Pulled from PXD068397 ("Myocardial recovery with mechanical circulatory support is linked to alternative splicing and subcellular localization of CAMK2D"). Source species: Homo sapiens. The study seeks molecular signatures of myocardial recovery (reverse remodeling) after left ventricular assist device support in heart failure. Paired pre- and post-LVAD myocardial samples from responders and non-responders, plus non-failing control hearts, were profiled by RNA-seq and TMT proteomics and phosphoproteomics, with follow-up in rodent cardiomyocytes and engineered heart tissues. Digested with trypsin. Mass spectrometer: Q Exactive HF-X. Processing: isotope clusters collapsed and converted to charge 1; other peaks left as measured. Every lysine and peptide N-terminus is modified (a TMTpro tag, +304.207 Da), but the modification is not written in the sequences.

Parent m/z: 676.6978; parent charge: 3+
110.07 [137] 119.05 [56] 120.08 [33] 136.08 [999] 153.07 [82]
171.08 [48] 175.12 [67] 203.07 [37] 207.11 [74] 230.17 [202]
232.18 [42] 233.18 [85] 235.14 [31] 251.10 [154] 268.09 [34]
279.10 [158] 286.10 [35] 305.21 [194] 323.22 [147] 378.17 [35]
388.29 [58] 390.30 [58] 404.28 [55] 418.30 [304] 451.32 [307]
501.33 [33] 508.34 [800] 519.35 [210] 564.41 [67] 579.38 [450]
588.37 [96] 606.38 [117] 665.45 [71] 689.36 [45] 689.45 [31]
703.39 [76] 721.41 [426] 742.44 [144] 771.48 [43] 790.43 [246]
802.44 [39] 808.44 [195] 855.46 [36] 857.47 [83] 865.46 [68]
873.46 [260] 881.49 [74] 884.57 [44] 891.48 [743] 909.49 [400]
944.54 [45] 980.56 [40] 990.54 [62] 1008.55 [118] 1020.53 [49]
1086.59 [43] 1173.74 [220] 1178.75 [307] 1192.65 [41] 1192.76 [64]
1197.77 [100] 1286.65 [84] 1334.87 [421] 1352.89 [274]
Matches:
- LTSDSTVYDYAGK (99%)
Modifications: only the fixed ones
Chemical formula: C78[13C]14H144N16[15N]4O30
Calculated monoisotopic mass: 2027.0708 Da
Explained intensity: 66%
Cleavages seen: 12 of 12
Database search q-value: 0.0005
Protein match: Cytochrome c oxidase subunit 7A2-like, mitochondrial (COX7A2L, O14548)
Species: Homo sapiens
Fragment annotation:
* 136.08 = imm. Y
* 203.07 = SD internal
* 251.10 = YD-CO internal
* 279.10 = YD internal
* 305.21 = intact tag
* 378.17 = VYD internal
* 390.30 = a1
* 418.30 = b1
* 451.32 = y1
* 501.33 = b2-H2O
* 508.34 = y2
* 519.35 = b2
* 579.38 = y3
* 588.37 = b3-H2O
* 606.38 = b3
* 703.39 = b4-H2O
* 721.41 = b4
* 742.44 = y4
* 790.43 = b5-H2O
* 808.44 = b5
* 857.47 = y5
* 881.49 = a6
* 891.48 = b6-H2O
* 909.49 = b6
* 980.56 = a7
* 990.54 = b7-H2O
* 1008.55 = b7
* 1020.53 = y6
* 1286.65 = b9